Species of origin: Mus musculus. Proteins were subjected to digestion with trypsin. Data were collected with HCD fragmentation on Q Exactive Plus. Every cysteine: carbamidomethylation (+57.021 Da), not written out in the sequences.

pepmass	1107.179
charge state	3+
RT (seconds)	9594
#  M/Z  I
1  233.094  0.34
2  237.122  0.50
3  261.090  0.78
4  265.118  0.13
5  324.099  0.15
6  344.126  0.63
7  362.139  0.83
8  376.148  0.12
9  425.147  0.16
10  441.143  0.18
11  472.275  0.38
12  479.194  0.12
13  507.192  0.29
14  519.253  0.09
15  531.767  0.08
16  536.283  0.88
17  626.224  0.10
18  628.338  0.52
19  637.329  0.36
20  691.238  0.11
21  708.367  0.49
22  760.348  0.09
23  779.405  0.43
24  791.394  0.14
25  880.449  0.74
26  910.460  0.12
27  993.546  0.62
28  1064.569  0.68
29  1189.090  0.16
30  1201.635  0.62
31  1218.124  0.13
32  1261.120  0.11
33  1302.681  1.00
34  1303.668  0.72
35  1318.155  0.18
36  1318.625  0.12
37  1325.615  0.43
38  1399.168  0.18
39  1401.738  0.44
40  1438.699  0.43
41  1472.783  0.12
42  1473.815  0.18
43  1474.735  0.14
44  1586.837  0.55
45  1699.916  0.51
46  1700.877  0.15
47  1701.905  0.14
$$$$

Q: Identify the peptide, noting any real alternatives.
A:
1) METYCNSGSTDTSSVINAVTHALTAATPYTR	confident

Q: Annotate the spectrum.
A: 1302.681 y12; 536.283 y4; 362.139 b3; 261.090 b2; 880.449 y8; 1064.569 y10; 344.126 b3-H2O; 1201.635 y11; 993.546 y9; 1586.837 y15; 1699.916 y16; 237.122 int(TY-CO); 708.367 y6; 1401.738 y13; 779.405 y7; 637.329 y5; 233.094 a2; 507.192 b4-H2O; 1318.155 y26++; 425.147 int(TYC); 1189.090 y23++; 324.099 int(YC); 265.118 int(TY); 1472.783 y14; 1261.120 y25++; 519.253 y4-NH3

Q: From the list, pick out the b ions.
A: b2 and b3.

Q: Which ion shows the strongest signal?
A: It is y12 at m/z 1302.681: the last 12 residues (THALTAATPYTR), charge 1+.

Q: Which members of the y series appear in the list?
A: y4, y5, y6, y7, y8, y9, y10, y11, y12, y13, y14, y15, y16, y23, y25 and y26.